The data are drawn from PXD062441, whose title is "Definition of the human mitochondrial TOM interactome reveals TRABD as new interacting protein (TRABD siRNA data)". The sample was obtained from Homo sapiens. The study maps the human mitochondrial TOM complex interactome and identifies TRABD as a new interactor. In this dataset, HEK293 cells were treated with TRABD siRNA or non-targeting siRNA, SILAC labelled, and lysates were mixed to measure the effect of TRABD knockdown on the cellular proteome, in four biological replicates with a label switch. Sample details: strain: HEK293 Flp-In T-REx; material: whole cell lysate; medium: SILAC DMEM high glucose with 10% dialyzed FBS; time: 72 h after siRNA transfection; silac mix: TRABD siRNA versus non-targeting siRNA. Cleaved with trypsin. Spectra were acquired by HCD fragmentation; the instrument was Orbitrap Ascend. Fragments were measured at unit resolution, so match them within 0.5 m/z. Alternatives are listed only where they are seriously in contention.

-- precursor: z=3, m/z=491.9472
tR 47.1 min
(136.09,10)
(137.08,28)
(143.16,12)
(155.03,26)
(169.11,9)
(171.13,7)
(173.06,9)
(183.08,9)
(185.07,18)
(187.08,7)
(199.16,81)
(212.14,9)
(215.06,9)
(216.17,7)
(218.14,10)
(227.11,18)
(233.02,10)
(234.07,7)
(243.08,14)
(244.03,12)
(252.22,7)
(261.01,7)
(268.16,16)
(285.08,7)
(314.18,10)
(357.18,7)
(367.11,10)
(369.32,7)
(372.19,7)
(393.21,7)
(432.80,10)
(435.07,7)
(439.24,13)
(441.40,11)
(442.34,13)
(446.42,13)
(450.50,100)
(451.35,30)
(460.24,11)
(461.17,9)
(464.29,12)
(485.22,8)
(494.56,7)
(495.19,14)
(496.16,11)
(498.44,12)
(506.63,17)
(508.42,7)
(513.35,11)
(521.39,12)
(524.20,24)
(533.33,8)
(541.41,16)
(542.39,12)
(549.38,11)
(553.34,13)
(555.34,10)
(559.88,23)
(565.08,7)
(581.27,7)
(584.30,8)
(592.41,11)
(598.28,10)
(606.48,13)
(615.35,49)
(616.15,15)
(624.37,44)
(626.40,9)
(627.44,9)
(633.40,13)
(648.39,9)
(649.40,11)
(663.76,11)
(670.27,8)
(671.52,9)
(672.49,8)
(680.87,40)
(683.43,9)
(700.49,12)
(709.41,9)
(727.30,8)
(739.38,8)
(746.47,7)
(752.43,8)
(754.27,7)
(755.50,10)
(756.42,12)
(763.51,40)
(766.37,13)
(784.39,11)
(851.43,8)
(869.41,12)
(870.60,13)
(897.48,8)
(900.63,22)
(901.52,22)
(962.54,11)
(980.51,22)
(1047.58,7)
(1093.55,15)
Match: LLEAFHNQGPVIK(+8) [confident, 99%]
Calculated mass: 1472.8231 Da; Error: -2.3 ppm; Share of listed intensity explained: 40%; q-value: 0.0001; From protein: Small ribosomal subunit protein uS7m (MRPS7, Q9Y2R9); Protein positions: 209-221; Protein's organism: Homo sapiens; Neutral mass: 1472.820 Da; Order not shown by the fragments: none
Ion assignments: y8++ = 450.50, a2 = 199.16, y11-H2O++ = 615.35, y11++ = 624.37, y7 = 763.51, y12++ = 680.87, y1-H2O = 137.08, y1 = 155.03, y9++ = 524.20, y10++ = 559.88, y8 = 900.63, b2 = 227.11, y2 = 268.16, y5 = 521.39, y4 = 464.29, y6 = 649.40, y3 = 367.11, y9 = 1047.58, y7-NH3 = 746.47